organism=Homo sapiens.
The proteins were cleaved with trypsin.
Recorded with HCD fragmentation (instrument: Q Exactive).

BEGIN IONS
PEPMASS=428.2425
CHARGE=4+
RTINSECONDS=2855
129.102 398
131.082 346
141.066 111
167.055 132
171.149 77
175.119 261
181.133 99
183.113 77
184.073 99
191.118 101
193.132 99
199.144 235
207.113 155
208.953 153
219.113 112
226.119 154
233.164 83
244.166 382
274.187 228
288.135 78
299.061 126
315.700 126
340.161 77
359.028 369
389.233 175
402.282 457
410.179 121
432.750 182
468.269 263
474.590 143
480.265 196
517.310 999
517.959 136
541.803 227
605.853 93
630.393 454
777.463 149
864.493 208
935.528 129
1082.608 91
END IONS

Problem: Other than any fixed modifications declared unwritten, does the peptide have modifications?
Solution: Yep: carbamidomethylation on the N-terminus.

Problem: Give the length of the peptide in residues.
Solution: Its length is 14 residues.

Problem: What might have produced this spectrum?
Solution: [Carbamidomethyl]-TLNNKFASFIDKVR
Estimated confidence: 85%

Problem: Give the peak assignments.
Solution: 517.310 y4, 402.282 y3, 630.393 y5, 244.166 a2, 131.082 a1, 468.269 y8++, 175.119 y1, 274.187 y2, 541.803 y9++, 864.493 y7, 480.265 y12+++, 432.750 y7++, 389.233 y6++, 777.463 y6, 517.959 y13+++, 935.528 y8, 315.700 y5++, 219.113 internal-FA, 191.118 internal-FA-CO, 193.132 y3-NH3++, 605.853 y10++, 1082.608 y9

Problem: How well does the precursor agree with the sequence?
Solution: The m/z calculates to 428.2388, so the error is +8.7 ppm.